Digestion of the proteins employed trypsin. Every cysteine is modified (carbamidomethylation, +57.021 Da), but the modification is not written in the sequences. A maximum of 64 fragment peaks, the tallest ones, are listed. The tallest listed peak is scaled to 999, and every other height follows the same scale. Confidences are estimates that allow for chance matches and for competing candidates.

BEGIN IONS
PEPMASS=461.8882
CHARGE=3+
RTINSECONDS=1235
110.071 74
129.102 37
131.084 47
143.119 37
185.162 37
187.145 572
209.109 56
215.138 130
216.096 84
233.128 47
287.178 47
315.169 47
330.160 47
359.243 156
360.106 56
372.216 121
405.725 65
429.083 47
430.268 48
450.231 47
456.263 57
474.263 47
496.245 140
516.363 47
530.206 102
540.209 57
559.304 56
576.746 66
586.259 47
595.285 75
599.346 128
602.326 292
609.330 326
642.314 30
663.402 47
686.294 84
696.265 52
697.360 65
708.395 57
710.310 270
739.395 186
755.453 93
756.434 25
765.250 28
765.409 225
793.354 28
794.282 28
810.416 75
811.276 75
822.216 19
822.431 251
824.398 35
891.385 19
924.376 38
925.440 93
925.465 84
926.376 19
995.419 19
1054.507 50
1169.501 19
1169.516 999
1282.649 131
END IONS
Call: TLDEDAHQDIAR [confident, 99%]
Modified residues: none
Molecular formula: C56H90N18O23
Monoisotopic mass: 1382.6426 Da
Error: +0.1 ppm
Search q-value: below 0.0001
Ions assigned:
110.071 → imm(H)
187.145 → a2
215.138 → b2
330.160 → b3
359.243 → y3
360.106 → int DED
456.263 → y4-H2O
474.263 → y4
576.746 → y10-NH3(2+)
602.326 → y5
739.395 → y6
810.416 → y7
925.440 → y8
1054.507 → y9
1169.516 → y10